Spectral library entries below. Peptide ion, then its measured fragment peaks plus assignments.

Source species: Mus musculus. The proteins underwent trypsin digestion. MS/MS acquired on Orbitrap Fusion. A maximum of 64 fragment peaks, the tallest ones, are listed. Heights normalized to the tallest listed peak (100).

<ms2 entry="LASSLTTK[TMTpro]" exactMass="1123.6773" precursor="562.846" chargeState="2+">
<masses>147.077 157.061 157.134 159.077 173.129 175.072 185.129 187.145 197.129 201.124 210.088 215.140 224.140 225.196 227.139 228.098 230.171 232.178 233.181 246.109 252.135 253.192 254.151 266.151 270.146 272.161 276.688 288.156 296.161 296.196 296.796 296.946 302.172 305.216 309.202 313.188 323.172 331.199 340.224 341.183 353.181 359.193 367.236 371.194 388.228 388.289 389.204 418.266 426.272 444.284 451.321 454.268 534.358 551.371 552.369 591.381 609.391 617.395 635.407 653.417 663.402 766.502 853.534 940.566</masses>
<heights>5 5 36 6 14 5 56 8 5 6 7 8 4 6 4 12 9 4 5 3 6 11 14 3 22 13 3 6 7 4 3 3 4 10 10 7 19 8 3 22 4 4 3 7 7 6 5 4 8 5 61 3 4 3 81 5 7 9 6 100 5 12 10 9</heights>
<annotation>"SS-28 internal" "SS-18 internal" "a(2)" "AS internal" "SL-28 internal" "SS internal" "b(2)" "LT-28 internal" "LT-18 internal" "SL internal" "" "LT internal" "" "" "" "ASS-18 internal" "" "" "" "ASS internal" "" "" "b(3)-18" "" "SSL-18 internal" "b(3)" "" "SSL internal" "" "" "" "" "SLT internal" "cleaved tag" "" "" "" "a(4)" "" "b(4)-18" "" "b(4)" "" "" "" "" "SSLT internal" "y(5)-18^2" "" "" "y(1)" "b(5)-18" "y(2)-18" "" "y(2)" "" "" "" "y(3)-18" "y(3)" "" "y(4)" "y(5)" "y(6)"</annotation>
</ms2>
Assignment confidence: very high

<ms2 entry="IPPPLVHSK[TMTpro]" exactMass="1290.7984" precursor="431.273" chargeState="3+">
<masses>110.072 181.544 183.150 211.145 230.171 308.198 329.205 338.211 387.745 388.228 407.267 415.239 451.322 474.222 492.814 538.354 541.340 675.413 701.306 704.318 706.323</masses>
<heights>2 1 2 2 2 2 1 2 1 100 1 23 1 3 2 4 1 2 1 1 2</heights>
<annotation>"imm(H)" "" "a(2)" "b(2)" "" "b(3)" "y(3)-18^2" "y(3)^2" "y(4)^2" "" "" "" "y(1)" "" "y(6)^2" "y(2)" "y(7)^2" "y(3)" "" "" ""</annotation>
</ms2>
Assignment confidence: very high

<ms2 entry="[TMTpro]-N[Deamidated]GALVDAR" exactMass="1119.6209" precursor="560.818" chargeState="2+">
<masses>112.087 114.067 115.087 116.071 158.093 175.120 181.536 186.124 187.072 187.109 211.120 229.130 230.171 232.178 242.151 244.094 246.157 305.216 323.226 326.147 328.187 341.219 344.158 357.179 361.184 418.164 420.243 460.253 477.264 520.309 548.302 633.392 644.375 661.387 684.370 701.396 760.454 770.419 799.394 816.424 875.482 889.459 891.462 943.475 945.487 959.495 961.496 963.504 965.513 966.511</masses>
<heights>1 3 1 2 5 17 3 1 1 1 2 8 2 1 3 2 100 3 3 1 1 1 3 2 3 1 13 1 2 1 8 2 1 9 2 39 2 2 1 4 8 1 1 3 1 4 13 12 4 5</heights>
<annotation>"imm(R-17)" "" "" "" "y(1)-17" "y(1)" "" "" "DA internal" "" "" "y(2)-17" "" "" "GAL internal" "" "y(2)" "cleaved tag" "" "" "LVD internal" "GALV internal" "y(3)-17" "" "y(3)" "" "b(1)" "y(4)" "b(2)" "a(3)" "b(3)" "a(4)" "y(6)" "b(4)" "y(7)-17" "y(7)" "b(5)" "" "" "" "b(6)" "" "" "" "" "" "" "" "" ""</annotation>
</ms2>
Assignment confidence: very high

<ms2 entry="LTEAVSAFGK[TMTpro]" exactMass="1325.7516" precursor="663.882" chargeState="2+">
<masses>110.293 111.362 111.917 115.114 116.731 119.294 120.081 121.302 122.208 143.118 154.355 170.787 173.811 175.398 181.544 183.077 187.145 197.129 201.087 213.088 213.160 214.669 215.140 226.709 230.171 231.098 232.178 235.663 240.135 284.125 288.536 302.136 305.215 326.172 344.183 388.289 397.210 401.204 415.221 450.896 451.322 466.233 478.403 508.343 555.284 626.799 655.412 697.430 726.450 813.481 1067.180 1201.020</masses>
<heights>4 4 4 5 4 5 10 4 5 6 6 7 6 6 59 7 20 57 17 9 9 7 37 6 13 34 11 6 14 7 7 54 11 56 23 12 20 7 24 7 25 8 8 100 8 7 58 8 26 73 8 8</heights>
<annotation>"" "" "" "" "" "" "imm(F)" "" "" "" "" "" "" "" "" "EA-18 internal" "a(2)" "b(2)-18" "EA internal" "TE-18 internal" "" "" "b(2)" "" "" "TE internal" "" "" "" "TEA-18 internal" "" "TEA internal" "cleaved tag" "b(3)-18" "b(3)" "" "b(4)-18" "TEAV internal" "b(4)" "" "y(1)" "" "" "y(2)" "" "" "y(3)" "" "y(4)" "y(5)" "" ""</annotation>
</ms2>
Assignment confidence: very high

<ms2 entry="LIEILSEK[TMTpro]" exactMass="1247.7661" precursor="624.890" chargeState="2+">
<masses>114.995 120.639 121.006 140.897 141.085 159.021 167.834 181.545 194.374 194.691 197.129 199.181 203.313 215.139 218.461 227.176 227.184 230.171 243.135 256.887 259.610 265.816 305.216 316.484 328.224 338.208 340.882 356.219 451.321 469.304 477.417 519.056 567.167 580.364 667.396 780.481 893.561</masses>
<heights>4 4 4 5 5 5 5 31 6 7 17 100 6 23 6 92 11 8 35 7 6 7 15 6 10 10 6 63 36 13 6 7 7 40 85 41 9</heights>
<annotation>"" "" "" "" "" "" "" "" "" "" "" "a(2)" "" "IE-28 internal" "" "b(2)" "" "" "IE internal" "" "" "" "cleaved tag" "" "a(3)" "b(3)-18" "" "b(3)" "y(1)" "b(4)" "" "" "" "y(2)" "y(3)" "y(4)" "y(5)"</annotation>
</ms2>
Assignment confidence: very high